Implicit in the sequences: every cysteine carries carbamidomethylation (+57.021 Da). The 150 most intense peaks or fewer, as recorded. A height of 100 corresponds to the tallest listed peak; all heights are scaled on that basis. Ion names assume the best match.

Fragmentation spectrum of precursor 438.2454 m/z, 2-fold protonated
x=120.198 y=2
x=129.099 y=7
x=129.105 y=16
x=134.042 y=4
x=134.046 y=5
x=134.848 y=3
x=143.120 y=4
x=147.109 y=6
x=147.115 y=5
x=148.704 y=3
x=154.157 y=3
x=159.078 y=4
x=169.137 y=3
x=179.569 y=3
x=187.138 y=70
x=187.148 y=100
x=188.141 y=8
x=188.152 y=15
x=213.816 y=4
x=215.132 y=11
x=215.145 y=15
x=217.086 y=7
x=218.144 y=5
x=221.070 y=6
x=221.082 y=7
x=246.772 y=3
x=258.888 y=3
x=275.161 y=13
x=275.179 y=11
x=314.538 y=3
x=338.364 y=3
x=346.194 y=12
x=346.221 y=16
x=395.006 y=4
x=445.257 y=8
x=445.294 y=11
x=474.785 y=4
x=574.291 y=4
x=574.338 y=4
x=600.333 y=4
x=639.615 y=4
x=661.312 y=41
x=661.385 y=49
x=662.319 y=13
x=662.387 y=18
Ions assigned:
y1-H2O	129.105
y1	147.115
a2	187.148
a2 M+1	188.152
b2	215.145
y3	275.179
y4	346.221
y5	445.294
y6	574.338
y7	661.385
y7 M+1	662.387
Possible sequences:
#1 TLSEVAGAK - 99%
Precursor error: +0.3 ppm
Cleavages seen: 6 of 8
Order not fixed by the main ion series: T1-L2, G7-A8

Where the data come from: Digestion of the proteins employed trypsin. The experiment used Orbitrap Fusion Lumos as its mass spectrometer.